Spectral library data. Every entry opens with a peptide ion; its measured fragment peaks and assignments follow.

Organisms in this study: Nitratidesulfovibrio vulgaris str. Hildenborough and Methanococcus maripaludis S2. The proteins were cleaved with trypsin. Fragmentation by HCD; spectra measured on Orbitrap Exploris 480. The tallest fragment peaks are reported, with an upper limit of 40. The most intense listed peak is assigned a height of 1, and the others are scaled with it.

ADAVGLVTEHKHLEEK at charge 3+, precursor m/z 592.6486
(129.102 0.12)(y1-H2O) (141.066 0.13) (143.118 0.15)(AV-CO internal) (147.113 0.05)(y1)
(159.077 0.15)(a2) (171.113 0.07)(AV internal) (187.072 0.31)(b2) (223.108 0.03)
(230.114 0.04)(a3) (244.166 0.22) (258.110 0.40)(b3) (258.144 0.06)(y2-H2O)
(270.182 0.05)(VGL internal) (276.156 0.09)(y2) (311.172 0.12) (329.183 0.08)(a4)
(357.177 0.04)(b4) (387.188 0.04)(y3-H2O) (405.199 0.05)(y3) (460.752 0.03)(y7 2+)
(508.774 0.04) (518.284 0.05)(y4) (575.798 0.13)(y9 2+) (625.332 0.18)(y10 2+)
(637.332 0.10)(y5-H2O) (655.343 0.12)(y5) (681.874 0.09)(y11 2+) (701.379 0.10)(y12-H2O 2+)
(710.384 1.00)(y12 2+) (750.913 0.03)(y13-H2O 2+) (759.920 0.29)(y13 2+) (765.427 0.05)(y6-H2O)
(783.438 0.07)(y6) (795.439 0.27)(y14 2+) (852.953 0.11)(y15 2+) (920.497 0.10)(y7)
(1049.539 0.05)(y8) (1144.616 0.05) (1150.587 0.14)(y9) (1249.659 0.05)(y10)
Estimated probability: 99%

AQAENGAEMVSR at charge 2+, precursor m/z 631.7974
(104.055 0.05)(imm(M)) (118.171 0.03) (129.103 0.06) (155.084 0.03)
(166.051 0.04) (172.111 0.03)(a2) (173.093 0.04)(AE-CO internal) (175.120 0.07)(y1)
(183.077 0.23)(b2-NH3) (200.104 0.58)(b2) (201.090 0.05)(AE internal) (254.117 0.03)(b3-NH3)
(262.152 0.12)(y2) (271.141 0.22)(b3) (288.207 0.03) (361.222 0.08)(y3)
(400.182 0.04)(b4) (426.165 0.03) (483.190 0.03) (492.261 0.15)(y4)
(554.223 0.04)(b6-NH3) (587.270 0.08)(y11-H2O 2+) (613.362 0.04) (614.273 0.08)
(621.304 0.18)(y5) (623.289 0.03) (692.343 0.13)(y6) (749.364 0.35)(y7)
(823.843 0.04) (846.378 0.05)(y8-NH3) (863.407 0.51)(y8) (906.432 0.03)
(974.440 0.04)(y9-H2O) (975.418 0.04)(y9-NH3) (992.451 0.40)(y9) (1045.483 0.04)(y10-H2O)
(1046.462 0.08)(y10-NH3) (1062.534 0.03) (1063.488 1.00)(y10) (1174.539 0.03)
Estimated probability: 99%

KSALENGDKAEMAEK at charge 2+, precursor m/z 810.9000
(129.102 0.37)(y1-H2O) (147.113 0.15)(y1) (258.145 0.14)(y2-H2O) (276.156 0.25)(y2)
(347.193 0.30)(y3) (372.259 0.10)(a4) (400.257 0.13)(b4) (478.234 0.31)(y4)
(529.300 0.23)(b5) (607.273 0.11)(y5) (643.339 0.08)(b6) (667.816 0.09)(y12 2+)
(673.325 0.11)(b13 2+) (678.311 0.12)(y6) (703.335 0.36)(y13 2+) (723.850 0.07)
(737.848 0.41)(b14 2+) (746.361 0.08) (746.853 0.70)(y14 2+) (793.376 0.12)
(801.894 0.74)(parent-H2O 2+) (802.391 1.00)(parent-NH3 2+) (806.408 0.27)(y7) (815.391 0.24)(b8)
(943.487 0.08)(b9) (978.457 0.23)(y9) (1014.529 0.10)(b10) (1075.458 0.07)
(1092.499 0.40)(y10) (1143.563 0.24)(b11) (1203.538 0.07)(y11-H2O) (1221.541 0.39)(y11)
(1274.604 0.16)(b12) (1334.624 0.13)(y12) (1345.648 0.21)(b13) (1346.627 0.12)
(1405.650 0.09)(y13) (1474.685 0.16)(b14) (1492.711 0.21)(y14) (1493.692 0.10)
Estimated probability: 99%

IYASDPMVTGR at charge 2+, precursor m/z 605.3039
(103.720 0.03) (110.071 0.01) (120.081 0.02) (129.103 0.06)
(136.076 0.32)(imm(Y)) (159.077 0.01)(AS internal) (175.120 0.03)(y1) (207.113 0.04)(YA-CO internal)
(232.141 0.01)(y2) (235.109 0.05)(YA internal) (249.161 0.52)(a2) (256.094 0.01)
(277.156 0.28)(b2) (322.141 0.02)(YAS internal) (328.170 0.01)(PMV internal) (330.679 0.07)(y6 2+)
(333.190 0.05)(y3) (348.193 0.06)(b3) (419.157 0.01) (432.257 0.03)(y4)
(437.169 0.04)(YASD internal) (498.810 0.01) (532.245 0.01)(b5-H2O) (539.757 0.01)(y10-H2O 2+)
(550.248 0.02)(b5) (563.302 0.03)(y5) (596.312 0.01) (643.323 0.02)(y6-NH3)
(660.352 1.00)(y6) (775.380 0.09)(y7) (862.412 0.28)(y8) (868.524 0.05)
(915.442 0.03)(y9-H2O) (916.429 0.01)(y9-NH3) (933.450 0.70)(y9) (1096.513 0.17)(y10)
Estimated probability: 99%